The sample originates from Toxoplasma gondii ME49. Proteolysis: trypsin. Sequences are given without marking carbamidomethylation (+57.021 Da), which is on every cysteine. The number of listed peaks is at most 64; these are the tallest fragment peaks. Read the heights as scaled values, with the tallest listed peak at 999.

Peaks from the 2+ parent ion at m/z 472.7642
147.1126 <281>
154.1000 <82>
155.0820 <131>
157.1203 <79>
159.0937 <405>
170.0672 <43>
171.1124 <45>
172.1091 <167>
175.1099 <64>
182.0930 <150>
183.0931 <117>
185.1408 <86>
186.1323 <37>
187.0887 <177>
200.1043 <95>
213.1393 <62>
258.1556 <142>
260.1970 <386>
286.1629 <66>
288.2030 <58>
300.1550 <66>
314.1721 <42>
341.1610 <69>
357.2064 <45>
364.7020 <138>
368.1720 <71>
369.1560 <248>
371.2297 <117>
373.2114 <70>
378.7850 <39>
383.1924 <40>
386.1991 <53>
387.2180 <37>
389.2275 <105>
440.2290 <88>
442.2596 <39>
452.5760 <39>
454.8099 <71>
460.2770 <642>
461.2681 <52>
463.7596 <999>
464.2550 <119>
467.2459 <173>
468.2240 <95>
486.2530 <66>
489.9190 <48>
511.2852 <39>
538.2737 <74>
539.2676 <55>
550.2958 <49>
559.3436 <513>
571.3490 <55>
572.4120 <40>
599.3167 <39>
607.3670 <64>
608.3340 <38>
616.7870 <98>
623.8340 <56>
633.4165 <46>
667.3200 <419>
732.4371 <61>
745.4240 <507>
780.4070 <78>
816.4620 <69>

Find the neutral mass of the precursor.
Take the m/z, subtract 1.00728, multiply what remains by 2, and you get 943.514 Da.

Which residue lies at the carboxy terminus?
K = lysine.

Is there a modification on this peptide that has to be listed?
Modifications to report: none.

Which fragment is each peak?
147.1126 (y1+), 260.1970 (y2+), 460.2770 (y4+), 559.3436 (y5+), 745.4240 (y6+), 373.2114 (y6++), 816.4620 (y7+), 200.1043 (b2+), 371.2297 (y3-H2O+), 364.7020 (y6-NH3++), 182.0930 (b2-H2O+), 368.1720 (b3-H2O+), 369.1560 (b3-NH3+), 468.2240 (b4-NH3+), 538.2737 (b5-H2O+), 667.3200 (b6-H2O+), 780.4070 (b7-H2O+), 172.1091 (a2+), 463.7596 (precursor-H2O++), 464.2550 (precursor-NH3++), 171.1124 (internal VA), 300.1550 (internal VAE), 314.1721 (internal AEI), 159.0937 (immonium W)

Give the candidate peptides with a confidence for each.
* QAWVAEIK | 99%

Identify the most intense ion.
m/z 463.7596 is labelled precursor-H2O++, which refers to the whole peptide after loss of water.

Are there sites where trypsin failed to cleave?
Missed sites: 0.

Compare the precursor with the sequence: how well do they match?
theoretical_mz=472.7636; error=+1.2 ppm.